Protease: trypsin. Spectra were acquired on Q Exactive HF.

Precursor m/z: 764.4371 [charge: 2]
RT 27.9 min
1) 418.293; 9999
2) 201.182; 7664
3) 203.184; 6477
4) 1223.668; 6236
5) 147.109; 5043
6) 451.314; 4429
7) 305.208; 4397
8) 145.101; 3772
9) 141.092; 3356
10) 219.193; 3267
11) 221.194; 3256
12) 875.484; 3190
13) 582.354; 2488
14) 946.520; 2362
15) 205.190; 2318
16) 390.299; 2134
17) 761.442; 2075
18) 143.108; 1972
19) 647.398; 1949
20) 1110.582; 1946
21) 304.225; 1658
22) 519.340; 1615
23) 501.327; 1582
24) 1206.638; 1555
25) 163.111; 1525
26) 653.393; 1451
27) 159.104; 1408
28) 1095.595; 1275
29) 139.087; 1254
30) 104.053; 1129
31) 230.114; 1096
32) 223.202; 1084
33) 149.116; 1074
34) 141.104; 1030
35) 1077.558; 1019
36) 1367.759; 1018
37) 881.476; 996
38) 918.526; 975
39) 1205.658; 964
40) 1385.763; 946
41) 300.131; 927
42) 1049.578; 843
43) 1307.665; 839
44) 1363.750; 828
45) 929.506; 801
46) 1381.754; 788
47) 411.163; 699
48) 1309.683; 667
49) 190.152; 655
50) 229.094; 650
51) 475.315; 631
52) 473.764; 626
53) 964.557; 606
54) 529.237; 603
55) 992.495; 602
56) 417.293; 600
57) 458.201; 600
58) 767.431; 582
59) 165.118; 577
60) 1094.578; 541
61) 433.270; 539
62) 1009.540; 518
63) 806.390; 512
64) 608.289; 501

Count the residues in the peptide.
It contains 8 residues.

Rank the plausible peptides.
(+304.21)-ITQNNAMK(+304.21)
Probability: 0.99
Could also be: none in contention

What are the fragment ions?
451.314: y(1), 582.354: y(2), 653.393: y(3), 767.431: y(4), 881.476: y(5), 1009.540: y(6), 1110.582: y(7), 418.293: b(1), 519.340: b(2), 647.398: b(3), 761.442: b(4), 875.484: b(5), 946.520: b(6), 1077.558: b(7), 501.327: b(2)-18, 390.299: a(1), 918.526: a(6), 300.131: int(NNA), 104.053: imm(M), 305.208: tag ion